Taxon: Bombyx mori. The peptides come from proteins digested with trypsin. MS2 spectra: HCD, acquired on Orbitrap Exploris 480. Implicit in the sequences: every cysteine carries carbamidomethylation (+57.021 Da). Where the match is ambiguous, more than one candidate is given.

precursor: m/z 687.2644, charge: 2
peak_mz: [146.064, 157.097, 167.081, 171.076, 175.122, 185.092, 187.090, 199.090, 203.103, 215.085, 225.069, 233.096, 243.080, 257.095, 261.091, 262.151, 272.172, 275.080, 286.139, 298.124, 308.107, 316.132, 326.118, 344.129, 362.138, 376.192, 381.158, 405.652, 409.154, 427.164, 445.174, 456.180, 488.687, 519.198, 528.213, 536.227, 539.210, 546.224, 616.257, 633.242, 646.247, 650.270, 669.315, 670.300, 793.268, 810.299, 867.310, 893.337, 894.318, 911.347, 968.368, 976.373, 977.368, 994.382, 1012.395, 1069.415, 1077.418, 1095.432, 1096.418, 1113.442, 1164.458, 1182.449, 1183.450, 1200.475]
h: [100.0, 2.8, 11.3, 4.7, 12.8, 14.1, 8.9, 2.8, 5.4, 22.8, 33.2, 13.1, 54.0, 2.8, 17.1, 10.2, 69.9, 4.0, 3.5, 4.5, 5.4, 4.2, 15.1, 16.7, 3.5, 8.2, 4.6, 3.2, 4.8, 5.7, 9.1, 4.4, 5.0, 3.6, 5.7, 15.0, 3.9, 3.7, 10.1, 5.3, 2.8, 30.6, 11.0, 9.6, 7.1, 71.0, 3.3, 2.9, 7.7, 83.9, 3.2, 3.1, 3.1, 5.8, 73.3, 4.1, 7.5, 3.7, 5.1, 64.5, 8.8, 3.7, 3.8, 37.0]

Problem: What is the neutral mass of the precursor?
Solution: M = (m/z − 1.00728) × 2 = 1372.514 Da.

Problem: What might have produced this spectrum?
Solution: [+42.0106]-MSTTTCNCNSR
Probability: 85%
Competing matches: anything else, 15%

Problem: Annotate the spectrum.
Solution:
146.064 a1
911.347 y7
1012.395 y8
810.299 y6
1113.442 y9
243.080 b2-H2O
1200.475 y10
650.270 y5
261.091 b2
344.129 b3-H2O
536.227 y4
185.092 internal TT-H2O
233.096 a2
175.122 y1
262.151 y2
445.174 b4-H2O
376.192 y3
894.318 y7-NH3
793.268 y6-NH3
994.382 y8-H2O
203.103 internal TT
633.242 y5-NH3
1096.418 y9-NH3
456.180 y7^2+
275.080 internal CN
1183.450 y10-NH3
546.224 b5-H2O
1095.432 y9-H2O
519.198 y4-NH3
362.138 b3
405.652 y6^2+
893.337 y7-H2O

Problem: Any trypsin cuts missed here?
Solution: There are none.